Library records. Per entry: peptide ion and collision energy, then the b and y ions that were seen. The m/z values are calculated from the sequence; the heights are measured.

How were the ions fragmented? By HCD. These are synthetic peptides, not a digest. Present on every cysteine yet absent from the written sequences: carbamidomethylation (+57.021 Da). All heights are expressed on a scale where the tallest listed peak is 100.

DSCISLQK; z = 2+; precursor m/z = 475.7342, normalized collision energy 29
147.113 19 [y(1)]
203.066 19 [b(2)]
275.171 18 [y(2)]
363.097 20 [b(3)]
374.705 24 [y(6)^2+]
388.255 13 [y(3)]
418.221 4 [y(7)^2+]
475.287 100 [y(4)]
476.181 2 [b(4)]
563.213 2 [b(5)]
588.372 69 [y(5)]
748.402 55 [y(6)]
835.434 2 [y(7)]

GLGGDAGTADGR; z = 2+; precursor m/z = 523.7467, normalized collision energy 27
171.113 44 [b(2)]
228.134 12 [b(3)]
232.140 18 [y(2)]
285.156 6 [b(4)]
347.167 7 [y(3)]
381.672 2 [y(8)^2+]
400.183 12 [b(5)]
410.183 1 [y(9)^2+]
418.204 16 [y(4)]
438.694 16 [y(10)^2+]
471.220 10 [b(6)]
495.236 7 [y(11)^2+]
519.252 16 [y(5)]
528.241 2 [b(7)]
576.274 76 [y(6)]
629.289 4 [b(8)]
647.311 44 [y(7)]
762.338 18 [y(8)]
815.353 2 [b(10)]
819.359 18 [y(9)]
876.381 100 [y(10)]

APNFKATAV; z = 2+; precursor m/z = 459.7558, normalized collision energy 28
118.086 19 [y(1)]
169.097 11 [b(2)]
189.123 12 [y(2)]
283.140 2 [b(3)]
365.698 8 [b(7)^2+]
424.237 100 [y(8)^2+]
430.208 3 [b(4)]
489.303 8 [y(5)]
558.303 6 [b(5)]
629.341 5 [b(6)]
636.372 14 [y(6)]
730.388 13 [b(7)]
750.414 29 [y(7)]
801.425 11 [b(8)]
847.467 4 [y(8)]

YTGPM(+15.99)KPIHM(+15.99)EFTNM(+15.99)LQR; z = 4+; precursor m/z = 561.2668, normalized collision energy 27
175.119 29 [y(1)]
208.634 4 [y(3)^2+]
265.118 37 [b(2)]
282.152 13 [y(4)^2+]
303.178 87 [y(2)]
322.140 4 [b(3)]
339.174 9 [y(5)^2+]
389.697 3 [y(6)^2+]
416.262 100 [y(3)]
439.870 3 [b(11)^3+]
463.232 3 [y(7)^2+]
516.915 7 [y(12)^3+]
521.263 7 [b(9)^2+]
522.576 6 [b(13)^3+]
527.753 3 [y(8)^2+]
560.590 4 [b(14)^3+]
563.297 34 [y(4)]
594.781 1 [b(10)^2+]
601.271 4 [y(9)^2+]
609.602 19 [b(15)^3+]
659.302 16 [b(11)^2+]
659.983 26 [y(16)^3+]
669.800 1 [y(10)^2+]
677.340 26 [y(5)]
693.666 14 [y(17)^3+]
694.323 14 [b(6)]
732.836 23 [b(12)^2+]
774.869 26 [y(12)^2+]
778.388 11 [y(6)]
783.360 19 [b(13)^2+]
838.916 1 [y(13)^2+]
840.381 56 [b(14)^2+]
904.460 3 [b(8)]
913.899 16 [b(15)^2+]
925.456 3 [y(7)]

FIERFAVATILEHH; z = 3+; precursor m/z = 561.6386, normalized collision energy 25
156.077 22 [y(1)]
261.160 9 [b(2)]
268.135 10 [y(4)^2+]
293.136 14 [y(2)]
324.677 22 [y(5)^2+]
347.190 2 [b(5)^2+]
375.201 36 [y(6)^2+]
382.708 21 [b(6)^2+]
410.719 33 [y(7)^2+]
422.178 32 [y(3)]
432.242 22 [b(7)^2+]
460.253 7 [y(8)^2+]
467.761 19 [b(8)^2+]
495.772 5 [y(9)^2+]
518.285 26 [b(9)^2+]
535.262 100 [y(4)]
546.303 3 [b(4)]
574.827 4 [b(10)^2+]
631.369 2 [b(11)^2+]
647.357 3 [y(11)^2+]
648.346 37 [y(5)]
693.372 2 [b(5)]
711.878 27 [y(12)^2+]
749.394 40 [y(6)]
764.409 34 [b(6)]
768.420 6 [y(13)^2+]
820.431 23 [y(7)]
863.477 29 [b(7)]
919.500 3 [y(8)]
934.515 22 [b(8)]
1035.562 19 [b(9)]
1148.646 6 [b(10)]

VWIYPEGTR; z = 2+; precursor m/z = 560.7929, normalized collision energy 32
175.119 3 [y(1)]
280.145 6 [y(5)^2+]
286.155 80 [b(2)]
333.188 10 [y(3)]
361.677 2 [y(6)^2+]
399.239 10 [b(3)]
462.231 2 [y(4)]
559.283 59 [y(5)]
722.347 68 [y(6)]
835.431 100 [y(7)]
1021.510 5 [y(8)]

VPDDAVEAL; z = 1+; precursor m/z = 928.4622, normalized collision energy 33
132.102 2 [y(1)]
197.128 6 [b(2)]
203.139 1 [y(2)]
312.155 5 [b(3)]
332.182 1 [y(3)]
427.182 21 [b(4)]
498.219 100 [b(5)]
597.288 21 [b(6)]
726.330 13 [b(7)]
797.368 5 [b(8)]
829.394 3 [y(8)]

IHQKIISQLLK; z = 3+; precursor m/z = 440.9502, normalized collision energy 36
147.113 68 [y(1)]
251.150 100 [b(2)]
254.156 16 [b(4)^2+]
260.197 51 [y(2)]
310.698 16 [b(5)^2+]
367.240 7 [b(6)^2+]
373.281 31 [y(3)]
379.209 49 [b(3)]
410.756 2 [b(7)^2+]
474.785 6 [b(8)^2+]
501.340 10 [y(4)]
507.304 35 [b(4)]
588.372 96 [y(5)]
604.380 10 [y(10)^2+]
620.388 31 [b(5)]
701.456 47 [y(6)]
733.472 6 [b(6)]
814.540 18 [y(7)]
942.635 12 [y(8)]
948.562 7 [b(8)]
1070.693 2 [y(9)]